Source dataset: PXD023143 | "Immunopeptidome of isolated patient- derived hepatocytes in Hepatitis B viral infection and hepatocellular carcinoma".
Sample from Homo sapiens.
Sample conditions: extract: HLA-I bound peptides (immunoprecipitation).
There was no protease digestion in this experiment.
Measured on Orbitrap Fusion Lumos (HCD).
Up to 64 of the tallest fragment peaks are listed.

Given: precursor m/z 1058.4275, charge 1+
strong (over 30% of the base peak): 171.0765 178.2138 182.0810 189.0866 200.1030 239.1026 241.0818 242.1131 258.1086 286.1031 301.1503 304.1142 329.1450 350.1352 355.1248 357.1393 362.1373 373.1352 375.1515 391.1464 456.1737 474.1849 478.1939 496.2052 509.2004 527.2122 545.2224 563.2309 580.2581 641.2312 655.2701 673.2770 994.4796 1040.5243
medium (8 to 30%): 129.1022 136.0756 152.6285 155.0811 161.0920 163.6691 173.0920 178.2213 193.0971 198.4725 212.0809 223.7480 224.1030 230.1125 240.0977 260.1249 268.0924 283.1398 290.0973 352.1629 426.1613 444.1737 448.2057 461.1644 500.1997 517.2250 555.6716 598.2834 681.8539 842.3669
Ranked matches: {"TSDSTAQEGY": 0.99}
Mods: none; Chemical formula: C42H63N11O21; Precursor mass error: +0.2 ppm; Explained intensity: 38%; Stretches of unproven order: T1-S2, T5-A6, Q7-E8
Assignments: {"y1": 182.0810, "y2": 239.1026, "y4": 496.2052, "b2": 189.0866, "b3": 304.1142, "b4": 391.1464, "b6": 563.2309, "y3-H2O": 350.1352, "y4-H2O": 478.1939, "b5-H2O": 474.1849, "b6-H2O": 545.2224, "b7-H2O": 673.2770, "a2": 161.0920, "STA-H2O internal": 242.1131, "STA internal": 260.1249, "TAQ-H2O internal": 283.1398, "SDS internal": 290.0973, "TAQ internal": 301.1503, "AQE internal": 329.1450, "DSTA internal": 375.1515, "imm(Y)": 136.0756}